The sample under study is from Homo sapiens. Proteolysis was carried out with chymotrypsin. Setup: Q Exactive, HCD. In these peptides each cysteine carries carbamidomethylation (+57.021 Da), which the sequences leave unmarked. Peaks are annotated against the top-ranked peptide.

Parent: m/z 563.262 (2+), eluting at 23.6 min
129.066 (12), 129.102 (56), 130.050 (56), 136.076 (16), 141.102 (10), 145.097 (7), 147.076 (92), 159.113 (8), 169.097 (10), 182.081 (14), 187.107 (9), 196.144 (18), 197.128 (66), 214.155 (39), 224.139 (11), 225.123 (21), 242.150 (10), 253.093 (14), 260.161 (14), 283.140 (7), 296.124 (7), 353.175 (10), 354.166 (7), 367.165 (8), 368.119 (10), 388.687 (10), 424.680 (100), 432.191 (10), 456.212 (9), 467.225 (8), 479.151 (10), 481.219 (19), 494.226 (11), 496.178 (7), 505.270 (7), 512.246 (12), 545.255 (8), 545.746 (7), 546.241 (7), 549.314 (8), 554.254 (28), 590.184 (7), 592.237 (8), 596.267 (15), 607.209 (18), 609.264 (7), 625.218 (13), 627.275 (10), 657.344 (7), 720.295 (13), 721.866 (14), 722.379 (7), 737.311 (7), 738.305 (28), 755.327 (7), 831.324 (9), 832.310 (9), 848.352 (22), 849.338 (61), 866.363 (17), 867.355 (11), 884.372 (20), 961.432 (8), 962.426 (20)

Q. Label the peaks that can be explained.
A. 424.680 b7-H2O²⁺, 147.076 y1, 849.338 b7-NH3, 130.050 y1-NH3, 214.155 a2, 554.254 precursor-H2O²⁺, 738.305 y6-NH3, 848.352 b7-H2O, 225.123 b2-NH3, 884.372 y7, 962.426 b8-NH3, 481.219 b8-H2O²⁺, 866.363 b7, 596.267 b5-H2O, 260.161 y2, 253.093 internal-DH, 129.066 y1-H2O, 512.246 y4, 224.139 b2-H2O, 867.355 y7-NH3, 368.119 internal-DHD, 627.275 y5, 242.150 b2, 367.165 b6-H2O²⁺, 961.432 b8-H2O, 609.264 y5-H2O, 755.327 y6, 354.166 b3-NH3, 496.178 internal-QDHD

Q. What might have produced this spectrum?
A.
1) QLEQDHDLQ, probability 99%

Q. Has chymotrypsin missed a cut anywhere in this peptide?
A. 2; cleavage was missed after L2 and L8.

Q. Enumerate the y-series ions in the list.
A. y1, y2, y4, y5, y6 and y7.

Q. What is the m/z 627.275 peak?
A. The signal at m/z 627.275 corresponds to y5, namely the last 5 residues (DHDLQ), charge 1+.